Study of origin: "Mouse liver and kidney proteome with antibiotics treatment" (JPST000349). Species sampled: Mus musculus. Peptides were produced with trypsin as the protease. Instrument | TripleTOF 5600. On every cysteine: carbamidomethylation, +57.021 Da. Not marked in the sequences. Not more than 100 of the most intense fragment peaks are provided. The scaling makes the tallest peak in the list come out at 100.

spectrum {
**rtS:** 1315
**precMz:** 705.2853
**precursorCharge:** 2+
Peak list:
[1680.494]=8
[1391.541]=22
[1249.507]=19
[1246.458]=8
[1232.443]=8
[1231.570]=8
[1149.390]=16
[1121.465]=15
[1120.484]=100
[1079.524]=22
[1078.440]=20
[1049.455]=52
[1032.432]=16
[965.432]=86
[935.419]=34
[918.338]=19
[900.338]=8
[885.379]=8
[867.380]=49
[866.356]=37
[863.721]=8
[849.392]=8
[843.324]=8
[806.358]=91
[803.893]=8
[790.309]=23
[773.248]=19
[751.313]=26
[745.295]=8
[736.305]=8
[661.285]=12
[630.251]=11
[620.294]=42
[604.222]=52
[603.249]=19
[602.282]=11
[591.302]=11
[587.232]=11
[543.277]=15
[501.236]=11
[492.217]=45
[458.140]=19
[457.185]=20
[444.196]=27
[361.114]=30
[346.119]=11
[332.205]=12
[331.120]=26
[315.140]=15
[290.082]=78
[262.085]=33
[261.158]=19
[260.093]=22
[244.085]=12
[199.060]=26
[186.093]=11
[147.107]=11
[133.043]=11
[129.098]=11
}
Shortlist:
#1 CEANEWQCANK - 0.99
Chemical formula: C56H84N18O21S2
Calculated mass: 1408.5500 Da
Precursor error: +4.3 ppm
Backbone bonds with an ion: 7 of 10
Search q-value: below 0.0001
Source protein: Low-density lipoprotein receptor-related protein 2 (Lrp2, A2ARV4)
Protein positions: 3596-3606
Organism: Mus musculus
Order taken from the database: W6-Q7, C8-A9, N10-K11
Fragment matches: 133.043 = a1; 261.158 = y2; 262.085 = a2; 290.082 = b2; 346.119 = CAN internal; 361.114 = b3; 458.140 = b4-NH3; 492.217 = y4; 603.249 = y5-NH3; 773.248 = b6-NH3; 806.358 = y6; 900.338 = b7-H2O; 918.338 = b7; 935.419 = y7; 1032.432 = y8-NH3; 1049.455 = y8; 1120.484 = y9; 1149.390 = b9; 1249.507 = y10